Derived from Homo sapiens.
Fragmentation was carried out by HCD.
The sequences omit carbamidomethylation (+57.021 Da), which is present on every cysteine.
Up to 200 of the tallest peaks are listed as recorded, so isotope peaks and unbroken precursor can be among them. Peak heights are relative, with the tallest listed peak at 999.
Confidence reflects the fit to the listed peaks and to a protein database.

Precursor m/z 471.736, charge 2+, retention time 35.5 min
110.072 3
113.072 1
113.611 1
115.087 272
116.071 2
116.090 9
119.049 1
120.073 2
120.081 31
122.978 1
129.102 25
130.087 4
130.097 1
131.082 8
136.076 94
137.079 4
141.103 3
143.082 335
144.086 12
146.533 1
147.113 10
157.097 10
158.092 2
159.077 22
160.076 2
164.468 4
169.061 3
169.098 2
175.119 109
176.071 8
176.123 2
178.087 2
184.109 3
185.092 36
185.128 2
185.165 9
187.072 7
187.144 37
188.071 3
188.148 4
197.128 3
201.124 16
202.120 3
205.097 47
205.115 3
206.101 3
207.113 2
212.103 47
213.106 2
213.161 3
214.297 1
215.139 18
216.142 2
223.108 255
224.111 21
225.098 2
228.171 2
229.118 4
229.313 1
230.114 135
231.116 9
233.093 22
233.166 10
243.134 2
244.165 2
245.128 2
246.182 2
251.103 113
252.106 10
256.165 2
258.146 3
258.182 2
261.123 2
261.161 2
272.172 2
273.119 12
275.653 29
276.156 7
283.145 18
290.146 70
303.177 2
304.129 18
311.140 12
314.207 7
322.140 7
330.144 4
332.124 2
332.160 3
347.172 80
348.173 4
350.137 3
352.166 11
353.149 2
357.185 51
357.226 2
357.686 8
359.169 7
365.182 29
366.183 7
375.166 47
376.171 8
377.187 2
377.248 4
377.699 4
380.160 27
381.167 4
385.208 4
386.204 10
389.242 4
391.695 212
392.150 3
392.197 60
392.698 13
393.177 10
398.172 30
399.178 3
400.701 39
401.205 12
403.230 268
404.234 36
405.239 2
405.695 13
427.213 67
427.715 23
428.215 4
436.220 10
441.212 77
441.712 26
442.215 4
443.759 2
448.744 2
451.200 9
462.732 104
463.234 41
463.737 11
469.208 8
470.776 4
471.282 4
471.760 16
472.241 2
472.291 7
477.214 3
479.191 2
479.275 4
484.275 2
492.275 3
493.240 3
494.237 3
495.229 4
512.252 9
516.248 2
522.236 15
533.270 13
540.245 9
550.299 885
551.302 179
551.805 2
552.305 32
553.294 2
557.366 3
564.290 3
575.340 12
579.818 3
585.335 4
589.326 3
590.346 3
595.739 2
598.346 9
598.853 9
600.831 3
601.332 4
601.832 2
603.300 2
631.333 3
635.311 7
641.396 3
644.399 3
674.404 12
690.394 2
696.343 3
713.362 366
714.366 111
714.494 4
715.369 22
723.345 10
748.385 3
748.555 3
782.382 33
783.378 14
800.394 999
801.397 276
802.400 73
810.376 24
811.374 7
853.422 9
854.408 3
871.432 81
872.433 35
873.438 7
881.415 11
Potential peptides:
#1 AASYFIDR - 99%
Molecular formula: C43H63N11O13
Calculated mass: 941.4607 Da
Bond coverage: 7 of 7
Order taken from the database: none
Annotated peaks:
800.394  y6
550.299  y4
713.362  y5
143.082  b2
801.397  y6 isotope
115.087  a2
403.230  y3
223.108  int(SY-CO)
391.695  y6-H2O++
551.302  y4 isotope
230.114  b3
251.103  int(SY)
714.366  y5 isotope
175.119  y1
462.732  parent-H2O++
136.076  imm. Y
871.432  y7
802.400  y6 2nd isotope
290.146  y2
427.213  y7-H2O++
392.197  y6-H2O++ isotope
357.185  y5++
212.103  b3-H2O
375.166  b4-H2O
463.234  parent-H2O++ isotope
400.701  y6++
404.234  y3 isotope
872.433  y7 isotope
782.382  y6-H2O
552.305  y4 2nd isotope
120.081  imm. F
398.172  int(SYF)
365.182  a4
275.653  y4++
380.160  int(SYF-H2O)
427.715  y7-H2O++ isotope
715.369  y5 2nd isotope
159.077  int(AS)
233.093  int(SY-H2O)
224.111  int(SY-CO) isotope
283.145  int(YF-CO)
304.129  int(ASY-H2O)
201.124  int(ID-CO)
522.236  b5-H2O
783.378  y6-H2O isotope
392.698  y6-H2O++ 2nd isotope
533.270  y4-NH3
144.086  b2 isotope
311.140  int(YF)
401.205  y6++ isotope
273.119  y2-NH3
463.737  parent-H2O++ 2nd isotope
393.177  b4
436.220  y7++
233.166  int(FI-CO)
252.106  int(SY) isotope
386.204  y3-NH3
512.252  a5
853.422  y7-H2O
231.116  b3 isotope
540.245  b5
116.090  a2 isotope
469.208  int(ASYF)
376.171  b4-H2O isotope
131.082  int(AS-CO)
357.686  y5++ isotope
276.156  y4++ isotope
873.438  y7 2nd isotope
366.183  a4 isotope
322.140  int(ASY)
229.118  int(ID)
381.167  int(SYF-H2O) isotope
428.215  y7-H2O++ 2nd isotope
137.079  imm. Y isotope
854.408  y7-NH3
399.178  int(SYF) isotope
696.343  y5-NH3
202.120  a3
405.239  y3 2nd isotope
176.123  y1 isotope
261.161  int(FI)
158.092  y1-NH3
213.106  b3-H2O isotope